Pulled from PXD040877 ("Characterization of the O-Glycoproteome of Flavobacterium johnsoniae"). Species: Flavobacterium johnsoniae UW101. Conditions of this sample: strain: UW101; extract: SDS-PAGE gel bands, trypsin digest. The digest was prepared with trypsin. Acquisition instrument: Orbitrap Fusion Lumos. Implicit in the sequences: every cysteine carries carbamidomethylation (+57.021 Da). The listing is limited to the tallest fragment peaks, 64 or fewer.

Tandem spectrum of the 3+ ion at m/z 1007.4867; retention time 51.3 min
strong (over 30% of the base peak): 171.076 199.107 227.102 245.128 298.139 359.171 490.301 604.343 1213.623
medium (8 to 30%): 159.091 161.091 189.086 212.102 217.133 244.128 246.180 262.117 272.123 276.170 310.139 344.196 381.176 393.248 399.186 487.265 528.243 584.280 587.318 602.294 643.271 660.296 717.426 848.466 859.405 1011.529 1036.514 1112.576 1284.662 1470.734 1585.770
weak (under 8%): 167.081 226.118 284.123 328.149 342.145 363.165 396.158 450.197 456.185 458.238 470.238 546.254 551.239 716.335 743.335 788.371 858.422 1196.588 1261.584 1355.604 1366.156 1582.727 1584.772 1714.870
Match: TSTPEATFNPNFKN[+0.9840]WATTYMINPFVK
P(correct): 0.70
Other contenders: TSTPEATFNPN[+0.9840]FKNWATTYMINPFVK (confidence 0.25)
The fragments leave the site open.
Organism: Flavobacterium johnsoniae
Fragment ions (top candidate): 490.301 (y(4)), 227.102 (int PE), 604.343 (y(5)), 298.139 (int PEA), 1213.623 (y(10)), 359.171 (int FNP), 245.128 (int PF), 171.076 (b(2)-H2O), 199.107 (int TP), 1284.662 (y(11)), 212.102 (int NP), 848.466 (y(7)), 1011.529 (y(8)), 660.296 (int PEATFN), 246.180 (y(2)), 344.196 (int PFV), 717.426 (y(6)), 1112.576 (y(9)), 272.123 (b(3)-H2O), 1585.770 (y(13)), 310.139 (int TPE-H2O), 399.186 (int TPEA), 159.091 (W immonium), 1036.514 (y(17)²⁺), 1470.734 (y(12)), 217.133 (int PF-CO), 393.248 (y(3)), 189.086 (b(2)), 587.318 (y(5)-NH3), 161.091 (a(2)), 244.128 (int KN[+0.9840]), 487.265 (int PNFK), 262.117 (int FN), 602.294 (int PNFKN[+0.9840]), 276.170 (int FK), 328.149 (int TPE), 546.254 (int PEATF), 788.371 (int PNFKN[+0.9840]W), 363.165 (int TFN), 1196.588 (y(10)-NH3), 458.238 (int NPFV), 396.158 (int TYM), 1366.156 (y(23)²⁺)